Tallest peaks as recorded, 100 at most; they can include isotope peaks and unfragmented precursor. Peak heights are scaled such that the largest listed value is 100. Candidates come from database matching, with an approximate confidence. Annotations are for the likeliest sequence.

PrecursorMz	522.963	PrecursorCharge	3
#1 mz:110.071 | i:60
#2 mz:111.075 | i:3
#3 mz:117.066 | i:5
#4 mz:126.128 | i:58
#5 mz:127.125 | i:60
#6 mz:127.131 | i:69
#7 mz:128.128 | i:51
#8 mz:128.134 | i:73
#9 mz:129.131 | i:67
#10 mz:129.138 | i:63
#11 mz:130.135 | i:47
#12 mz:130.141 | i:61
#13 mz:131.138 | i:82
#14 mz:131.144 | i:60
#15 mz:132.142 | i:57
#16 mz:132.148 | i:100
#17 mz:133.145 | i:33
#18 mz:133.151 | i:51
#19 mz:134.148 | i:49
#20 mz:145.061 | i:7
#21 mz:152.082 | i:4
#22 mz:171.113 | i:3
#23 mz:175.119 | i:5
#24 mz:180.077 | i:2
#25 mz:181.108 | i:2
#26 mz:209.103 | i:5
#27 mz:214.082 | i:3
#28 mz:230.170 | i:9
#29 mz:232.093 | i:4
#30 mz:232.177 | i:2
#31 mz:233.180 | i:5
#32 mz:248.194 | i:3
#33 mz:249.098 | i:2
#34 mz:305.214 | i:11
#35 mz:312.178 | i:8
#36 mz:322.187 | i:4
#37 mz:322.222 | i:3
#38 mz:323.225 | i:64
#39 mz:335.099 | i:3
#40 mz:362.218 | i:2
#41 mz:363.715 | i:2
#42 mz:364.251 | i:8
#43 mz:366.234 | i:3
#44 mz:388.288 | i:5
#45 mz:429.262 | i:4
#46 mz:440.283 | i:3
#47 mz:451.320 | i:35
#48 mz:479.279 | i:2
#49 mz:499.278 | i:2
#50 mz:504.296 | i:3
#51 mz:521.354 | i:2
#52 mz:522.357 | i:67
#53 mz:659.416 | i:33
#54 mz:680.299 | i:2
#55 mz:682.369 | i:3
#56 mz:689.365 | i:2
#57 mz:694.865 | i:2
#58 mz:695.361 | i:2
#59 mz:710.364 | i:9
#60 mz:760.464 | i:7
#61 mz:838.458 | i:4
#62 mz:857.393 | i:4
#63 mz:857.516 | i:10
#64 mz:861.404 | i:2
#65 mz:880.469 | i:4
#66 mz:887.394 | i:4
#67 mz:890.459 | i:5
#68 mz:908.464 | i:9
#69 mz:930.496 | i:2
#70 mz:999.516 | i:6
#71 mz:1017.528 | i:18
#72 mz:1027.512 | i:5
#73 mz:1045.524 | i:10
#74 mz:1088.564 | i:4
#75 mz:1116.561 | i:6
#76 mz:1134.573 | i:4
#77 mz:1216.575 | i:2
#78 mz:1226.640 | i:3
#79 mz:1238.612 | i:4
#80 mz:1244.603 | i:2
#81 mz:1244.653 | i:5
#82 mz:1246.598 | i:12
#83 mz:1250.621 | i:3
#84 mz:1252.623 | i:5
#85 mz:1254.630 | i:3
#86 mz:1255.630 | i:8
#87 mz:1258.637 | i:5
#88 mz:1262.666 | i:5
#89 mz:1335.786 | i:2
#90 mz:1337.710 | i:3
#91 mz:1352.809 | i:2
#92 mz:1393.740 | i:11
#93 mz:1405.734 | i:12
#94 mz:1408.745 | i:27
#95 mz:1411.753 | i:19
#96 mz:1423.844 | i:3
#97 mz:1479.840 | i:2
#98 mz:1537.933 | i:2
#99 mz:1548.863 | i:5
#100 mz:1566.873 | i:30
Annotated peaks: 110.071 = Imm-H, 111.075 = Imm-H isotope, 126.128 = reporter ion, 127.125 = reporter ion, 127.131 = reporter ion, 128.128 = reporter ion, 128.134 = reporter ion, 129.131 = reporter ion, 129.138 = reporter ion, 130.135 = reporter ion, 130.141 = reporter ion, 131.138 = reporter ion, 131.144 = reporter ion, 132.142 = reporter ion, 132.148 = reporter ion, 133.145 = reporter ion, 133.151 = reporter ion, 134.148 = reporter ion, 214.082 = internal GSS-H2O, 232.093 = internal GSS, 305.214 = whole tag, 364.251 = a1, 429.262 = y5^2+, 451.320 = y1, 659.416 = y3, 682.369 = a5, 710.364 = b5, 760.464 = y4, 857.516 = y5, 880.469 = a7, 890.459 = b7-H2O, 908.464 = b7, 1017.528 = a8, 1027.512 = b8-H2O, 1045.524 = b8, 1088.564 = a9, 1116.561 = b9, 1566.873 = parent
Candidate peptides:
* (+304.21)-SGSSSPTHAK(+304.21) | 95%
Modifications: a TMTpro tag on the N-terminus and a TMTpro tag on K10; Chemical formula: C54[13C]14H113N15[15N]4O22; Matched intensity: 75%; Bonds covered: 5 of 9; Peptide ends: one end was not made by the enzyme; Order taken from the database: S1-S5

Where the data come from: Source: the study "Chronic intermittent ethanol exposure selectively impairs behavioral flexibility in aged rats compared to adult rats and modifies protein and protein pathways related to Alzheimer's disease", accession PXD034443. The sample is from Rattus norvegicus. Recorded for this sample: material: hippocampus; time: young adult (8 weeks old at start); tmt mix: ethanol gavage and water gavage rats; fraction: 23. The proteins had been digested by trypsin. Instrument: Q Exactive HF.